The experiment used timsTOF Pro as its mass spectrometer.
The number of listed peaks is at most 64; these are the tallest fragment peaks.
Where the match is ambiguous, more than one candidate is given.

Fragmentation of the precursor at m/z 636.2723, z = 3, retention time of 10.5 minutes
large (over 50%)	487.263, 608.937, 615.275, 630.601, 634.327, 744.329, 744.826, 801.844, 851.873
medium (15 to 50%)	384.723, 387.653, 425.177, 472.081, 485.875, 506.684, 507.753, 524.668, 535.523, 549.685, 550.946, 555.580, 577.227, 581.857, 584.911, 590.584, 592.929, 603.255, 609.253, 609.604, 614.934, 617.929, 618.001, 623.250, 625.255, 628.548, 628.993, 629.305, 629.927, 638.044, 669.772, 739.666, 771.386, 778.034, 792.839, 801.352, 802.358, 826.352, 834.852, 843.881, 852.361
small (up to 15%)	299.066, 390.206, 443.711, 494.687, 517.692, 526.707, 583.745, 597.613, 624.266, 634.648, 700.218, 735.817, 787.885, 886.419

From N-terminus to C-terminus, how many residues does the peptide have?
16 amino acid residues.

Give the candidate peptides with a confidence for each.
GM[+15.9949]TNDDQDKDHFPTNR, probability 99%

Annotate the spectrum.
390.206 (y3), 443.711 (y7 2+), 487.263 (y4), 507.753 (y8 2+), 614.934 (precursor-CH4SO 3+), 629.305 (y10 2+), 630.601 (precursor-NH3 3+), 634.327 (y5), 735.817 (y12-NH3 2+), 744.329 (y12 2+), 744.826 (y12 2+ 13C), 771.386 (y6), 792.839 (y13-NH3 2+), 801.352 (y13 2+), 851.873 (y14 2+), 886.419 (y7)

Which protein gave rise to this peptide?
Late embryogenesis abundant protein 2 (O49817, Cicer arietinum), residues 139 to 154.